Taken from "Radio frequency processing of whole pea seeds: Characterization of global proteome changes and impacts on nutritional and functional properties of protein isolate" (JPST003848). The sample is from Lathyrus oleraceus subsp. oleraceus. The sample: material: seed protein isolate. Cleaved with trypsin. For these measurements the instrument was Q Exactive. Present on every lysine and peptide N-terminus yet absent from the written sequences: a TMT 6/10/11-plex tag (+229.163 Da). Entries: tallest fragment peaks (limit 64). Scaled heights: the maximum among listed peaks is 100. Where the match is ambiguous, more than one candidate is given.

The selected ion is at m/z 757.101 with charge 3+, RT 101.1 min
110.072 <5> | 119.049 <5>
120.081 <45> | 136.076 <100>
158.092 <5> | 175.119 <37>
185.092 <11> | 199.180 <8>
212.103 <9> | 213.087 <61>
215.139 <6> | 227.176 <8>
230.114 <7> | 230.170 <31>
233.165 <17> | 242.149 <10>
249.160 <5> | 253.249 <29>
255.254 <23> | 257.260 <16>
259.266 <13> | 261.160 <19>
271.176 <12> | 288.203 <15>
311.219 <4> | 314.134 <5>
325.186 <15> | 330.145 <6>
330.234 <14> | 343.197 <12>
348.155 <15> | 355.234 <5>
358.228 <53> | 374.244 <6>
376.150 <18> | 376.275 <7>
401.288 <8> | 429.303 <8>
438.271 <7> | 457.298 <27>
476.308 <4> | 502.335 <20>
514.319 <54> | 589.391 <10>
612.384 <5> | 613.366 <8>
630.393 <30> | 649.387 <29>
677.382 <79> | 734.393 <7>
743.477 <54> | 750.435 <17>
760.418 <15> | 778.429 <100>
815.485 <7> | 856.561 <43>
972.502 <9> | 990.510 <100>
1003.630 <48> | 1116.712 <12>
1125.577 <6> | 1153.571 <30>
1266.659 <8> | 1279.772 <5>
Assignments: 136.076 (imm Y); 990.510 (b7); 778.429 (b5); 677.382 (b4); 213.087 (internal PD); 514.319 (b3); 743.477 (y6); 358.228 (b1); 1003.630 (y8); 120.081 (imm F); 856.561 (y7); 175.119 (y1); 230.170 (tag ion); 630.393 (y5); 1153.571 (b8); 649.387 (a4); 457.298 (b2); 502.335 (y4); 261.160 (internal LF); 376.150 (internal PDY); 750.435 (a5); 233.165 (internal LF-CO); 288.203 (y2); 325.186 (internal LQT-H2O); 760.418 (b5-H2O); 330.234 (a1); 343.197 (internal LQT); 271.176 (y2-NH3); 1116.712 (y9); 185.092 (internal PD-CO); 242.149 (internal LQ); 972.502 (b7-H2O); 212.103 (internal QT-H2O); 227.176 (internal LL); 1266.659 (b9); 613.366 (y5-NH3); 199.180 (internal LL-CO); 429.303 (a2); 401.288 (y3); 230.114 (internal QT); 215.139 (internal TI); 1125.577 (a8); 374.244 (internal LFL); 314.134 (internal TPD); 158.092 (y1-NH3); 612.384 (y5-H2O); 355.234 (internal LLQ); 1279.772 (y10)
Call: QVGYTPDYLFLLQTILR (99%)
PTMs: only the fixed ones
Formula: C105[13C]4H170N23[15N]O28
Explained intensity: 89%
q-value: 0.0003
Neutral mass: 2268.281 Da
Residues whose order the peaks leave open: P6-D7